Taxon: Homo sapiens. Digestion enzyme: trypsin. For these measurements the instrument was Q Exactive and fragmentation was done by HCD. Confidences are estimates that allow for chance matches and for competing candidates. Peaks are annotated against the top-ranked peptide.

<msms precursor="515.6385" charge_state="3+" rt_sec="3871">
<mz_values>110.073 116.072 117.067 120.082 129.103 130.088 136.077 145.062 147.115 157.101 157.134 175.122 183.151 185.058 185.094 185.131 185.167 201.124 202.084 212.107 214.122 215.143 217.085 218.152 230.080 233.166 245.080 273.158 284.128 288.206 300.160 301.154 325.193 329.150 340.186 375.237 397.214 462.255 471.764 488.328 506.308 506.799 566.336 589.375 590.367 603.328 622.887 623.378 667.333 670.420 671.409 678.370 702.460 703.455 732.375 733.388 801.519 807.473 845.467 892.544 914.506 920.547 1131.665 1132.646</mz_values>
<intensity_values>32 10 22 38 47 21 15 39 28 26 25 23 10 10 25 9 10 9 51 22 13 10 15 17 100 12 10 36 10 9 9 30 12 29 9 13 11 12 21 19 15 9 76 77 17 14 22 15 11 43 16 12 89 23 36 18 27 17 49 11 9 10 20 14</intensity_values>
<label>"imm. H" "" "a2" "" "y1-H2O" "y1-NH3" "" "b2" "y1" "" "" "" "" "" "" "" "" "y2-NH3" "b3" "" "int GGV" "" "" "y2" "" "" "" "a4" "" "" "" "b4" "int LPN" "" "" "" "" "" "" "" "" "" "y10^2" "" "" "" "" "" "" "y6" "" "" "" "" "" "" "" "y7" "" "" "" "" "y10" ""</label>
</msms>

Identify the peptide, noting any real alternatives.
1. SGGVLPNIHPELLAK	confident

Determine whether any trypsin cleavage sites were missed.
No, none.

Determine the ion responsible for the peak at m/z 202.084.
Identity of m/z 202.084: b3 - the first 3 residues (SGG), charge 1+.